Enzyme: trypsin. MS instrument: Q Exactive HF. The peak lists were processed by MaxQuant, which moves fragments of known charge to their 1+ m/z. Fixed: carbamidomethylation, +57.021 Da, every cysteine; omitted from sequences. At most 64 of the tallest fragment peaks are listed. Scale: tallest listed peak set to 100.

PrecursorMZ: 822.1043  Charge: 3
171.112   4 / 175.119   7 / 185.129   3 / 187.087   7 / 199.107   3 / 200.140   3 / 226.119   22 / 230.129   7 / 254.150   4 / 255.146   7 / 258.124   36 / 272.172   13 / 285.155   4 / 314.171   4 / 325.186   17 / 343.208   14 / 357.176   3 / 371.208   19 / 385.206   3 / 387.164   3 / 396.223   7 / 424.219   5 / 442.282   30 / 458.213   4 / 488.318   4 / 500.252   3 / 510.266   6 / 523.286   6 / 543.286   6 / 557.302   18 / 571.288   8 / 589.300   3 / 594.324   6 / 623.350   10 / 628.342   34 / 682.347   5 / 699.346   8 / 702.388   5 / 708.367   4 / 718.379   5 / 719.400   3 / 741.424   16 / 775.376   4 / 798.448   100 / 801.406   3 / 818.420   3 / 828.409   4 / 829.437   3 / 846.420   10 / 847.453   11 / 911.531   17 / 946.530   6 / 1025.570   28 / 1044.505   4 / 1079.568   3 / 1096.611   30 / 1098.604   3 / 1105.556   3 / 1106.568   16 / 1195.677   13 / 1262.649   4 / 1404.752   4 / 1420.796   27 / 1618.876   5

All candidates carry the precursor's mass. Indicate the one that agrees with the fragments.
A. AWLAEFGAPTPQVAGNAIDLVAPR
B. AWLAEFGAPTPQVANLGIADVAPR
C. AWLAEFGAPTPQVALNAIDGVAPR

The peptide is AWLAEFGAPTPQVANLGIADVAPR (B). Matched b and y fragment ions: 15 for A, 20 for B and 16 for C.

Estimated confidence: 99%
Fragment ions: 175.119 -> y1, 272.172 -> y2, 343.208 -> y3, 442.282 -> y4, 557.302 -> y5, 628.342 -> y6, 741.424 -> y7, 798.448 -> y8, 911.531 -> y9, 1025.570 -> y10, 1096.611 -> y11, 1195.677 -> y12, 1420.796 -> y14, 1618.876 -> y16, 258.124 -> b2, 371.208 -> b3, 571.288 -> b5, 775.376 -> b7, 846.420 -> b8, 1044.505 -> b10, 255.146 -> y2-NH3, 702.388 -> y14-NH3^2, 828.409 -> b8-H2O, 230.129 -> a2, 818.420 -> a8, 171.112 -> internal-VA, 185.129 -> internal-LA, 199.107 -> internal-PT, 226.119 -> internal-PQ, 285.155 -> internal-VAN, 314.171 -> internal-LAE, 325.186 -> internal-PQV, 357.176 -> internal-GIAD, 396.223 -> internal-PQVA, 424.219 -> internal-PTPQ, 500.252 -> internal-WLAE, 510.266 -> internal-PQVAN, 523.286 -> internal-PTPQV, 594.324 -> internal-PTPQVA, 623.350 -> internal-PQVANL